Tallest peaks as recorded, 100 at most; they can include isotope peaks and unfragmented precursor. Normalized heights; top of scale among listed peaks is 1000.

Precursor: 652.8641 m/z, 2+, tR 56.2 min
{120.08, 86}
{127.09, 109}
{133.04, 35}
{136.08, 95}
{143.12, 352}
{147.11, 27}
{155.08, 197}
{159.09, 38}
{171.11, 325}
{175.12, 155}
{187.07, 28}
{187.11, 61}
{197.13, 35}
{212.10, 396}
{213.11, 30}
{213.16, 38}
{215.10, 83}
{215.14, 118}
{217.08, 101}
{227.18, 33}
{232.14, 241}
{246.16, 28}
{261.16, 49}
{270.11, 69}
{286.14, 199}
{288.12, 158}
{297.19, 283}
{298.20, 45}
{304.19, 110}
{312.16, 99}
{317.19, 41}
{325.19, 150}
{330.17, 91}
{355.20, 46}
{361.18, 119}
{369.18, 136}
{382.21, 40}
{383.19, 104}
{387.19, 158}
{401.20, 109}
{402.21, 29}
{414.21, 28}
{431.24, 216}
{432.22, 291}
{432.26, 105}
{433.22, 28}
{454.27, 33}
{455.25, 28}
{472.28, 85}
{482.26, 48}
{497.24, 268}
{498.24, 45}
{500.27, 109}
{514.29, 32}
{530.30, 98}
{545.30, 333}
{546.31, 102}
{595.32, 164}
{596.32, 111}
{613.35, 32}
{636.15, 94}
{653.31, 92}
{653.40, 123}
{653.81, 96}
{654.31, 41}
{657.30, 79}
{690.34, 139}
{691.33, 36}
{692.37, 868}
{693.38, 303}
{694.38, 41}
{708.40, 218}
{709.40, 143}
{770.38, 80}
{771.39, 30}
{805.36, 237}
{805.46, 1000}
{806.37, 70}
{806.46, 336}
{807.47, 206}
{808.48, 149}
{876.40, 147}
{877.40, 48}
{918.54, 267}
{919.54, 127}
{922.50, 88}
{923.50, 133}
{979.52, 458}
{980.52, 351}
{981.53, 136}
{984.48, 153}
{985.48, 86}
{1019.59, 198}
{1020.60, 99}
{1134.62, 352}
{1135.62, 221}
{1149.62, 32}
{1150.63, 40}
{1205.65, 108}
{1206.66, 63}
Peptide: VADTLLFLAEGR (0.99)
Molecular formula: C59H97N15O18 | Mass error: +0.0 ppm | Matched intensity: 56% | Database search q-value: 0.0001 | Protein: Catabolite gene activator protein (sll1371, P74171) | Position in protein: 159-170 | Precursor neutral mass: 1303.714 Da | Order taken from the database: none
Fragment ions: 175.12 y1+ | 232.14 y2+ | 361.18 y3+ | 432.22 y4+ | 545.30 y5+ | 692.37 y6+ | 805.46 y7+ | 918.54 y8+ | 1019.59 y9+ | 1134.62 y10+ | 1205.65 y11+ | 171.11 b2+ | 286.14 b3+ | 387.19 b4+ | 500.27 b5+ | 613.35 b6+ | 414.21 y4-H2O+ | 369.18 b4-H2O+ | 482.26 b5-H2O+ | 143.12 a2+ | 472.28 a5+ | 187.07 AD internal | 197.13 TL-H2O internal | 215.14 TL internal | 217.08 DT internal | 227.18 LL internal | 261.16 LF internal | 270.11 ADT-H2O internal | 288.12 ADT internal | 312.16 DTL-H2O internal | 330.17 DTL internal | 401.20 ADTL internal | 120.08 F immonium | 402.21 ADTL internal M+1 | 433.22 y4+ M+1 | 546.31 y5+ M+1 | 693.38 y6+ M+1 | 694.38 y6+ M+2 | 806.46 y7+ M+1 | 807.47 y7+ M+2 | 808.48 y7+ M+3 | 919.54 y8+ M+1 | 1020.60 y9+ M+1 | 1135.62 y10+ M+1

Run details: Species sampled: Synechocystis sp. PCC 6803 substr. GT-I. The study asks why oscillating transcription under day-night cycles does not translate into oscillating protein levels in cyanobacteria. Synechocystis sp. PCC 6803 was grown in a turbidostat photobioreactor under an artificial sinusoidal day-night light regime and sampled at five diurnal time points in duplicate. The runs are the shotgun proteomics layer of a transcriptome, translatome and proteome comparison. For digestion, trypsin was used. These are HCD spectra acquired on Q Exactive HF.